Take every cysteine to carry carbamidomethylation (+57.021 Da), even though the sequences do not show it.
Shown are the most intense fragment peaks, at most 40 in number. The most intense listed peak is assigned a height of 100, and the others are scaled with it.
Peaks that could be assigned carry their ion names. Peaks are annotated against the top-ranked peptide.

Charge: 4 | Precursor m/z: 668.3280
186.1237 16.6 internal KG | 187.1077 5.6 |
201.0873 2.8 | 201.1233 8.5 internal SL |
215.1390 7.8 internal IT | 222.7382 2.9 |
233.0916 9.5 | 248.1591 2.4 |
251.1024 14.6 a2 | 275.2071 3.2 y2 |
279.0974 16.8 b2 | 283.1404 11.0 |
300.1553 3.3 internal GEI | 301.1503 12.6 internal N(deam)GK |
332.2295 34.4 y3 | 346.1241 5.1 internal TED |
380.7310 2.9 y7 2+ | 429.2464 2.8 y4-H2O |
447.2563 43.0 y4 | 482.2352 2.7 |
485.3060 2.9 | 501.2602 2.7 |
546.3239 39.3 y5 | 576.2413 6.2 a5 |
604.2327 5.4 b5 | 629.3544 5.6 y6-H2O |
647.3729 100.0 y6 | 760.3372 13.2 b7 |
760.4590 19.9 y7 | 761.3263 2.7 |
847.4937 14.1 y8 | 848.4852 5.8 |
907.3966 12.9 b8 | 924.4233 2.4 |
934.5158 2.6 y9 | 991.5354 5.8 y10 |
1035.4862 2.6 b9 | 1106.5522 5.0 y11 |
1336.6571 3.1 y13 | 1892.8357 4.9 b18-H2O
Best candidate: YDSTHGVFKGEITEDGSSLTVN(deam)GKK
Confidence: high, 95%
PTMs: deamidation on N22 | Calculated monoisotopic mass: 2669.2821 Da | Mass error: +0.3 ppm | Share of listed intensity explained: 89% | Measured neutral mass: 2669.283 Da

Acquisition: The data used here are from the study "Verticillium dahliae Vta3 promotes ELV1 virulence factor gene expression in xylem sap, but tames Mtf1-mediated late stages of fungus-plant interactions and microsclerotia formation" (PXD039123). The sample material stems from Verticillium dahliae JR2. Sample details: strain: JR2; material: mycelium; medium: potato dextrose medium; time: 5 days growth; extract: GFP-Trap pull-down eluate. Digest: trypsin. The spectra were recorded on Q Exactive HF. Charge deconvolution was applied to those fragments whose charge was readable.